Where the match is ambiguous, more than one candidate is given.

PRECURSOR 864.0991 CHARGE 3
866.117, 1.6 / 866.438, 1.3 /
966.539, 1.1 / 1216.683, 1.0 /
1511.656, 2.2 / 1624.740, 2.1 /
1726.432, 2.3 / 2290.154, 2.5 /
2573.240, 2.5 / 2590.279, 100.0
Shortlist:
  HYFHQC(cam)YPQLHIVLFTSFPR (prob. 60%)
Precursor neutral mass: 2589.275 Da
Ions assigned: y8 at 966.539, y10 at 1216.683, y18 at 2290.154, b11 at 1511.656, b12 at 1624.740, p at 2590.279

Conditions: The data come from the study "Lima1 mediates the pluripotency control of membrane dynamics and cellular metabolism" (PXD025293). Biological source: Mus musculus. The sample: treatment: proximity-dependent biotinylation of Lima1 interactors; extract: anti-biotin antibody enrichment of biotinylated peptides. Protease: trypsin. Spectrometer: timsTOF Pro. Note that fragments of known charge are reported as if singly charged.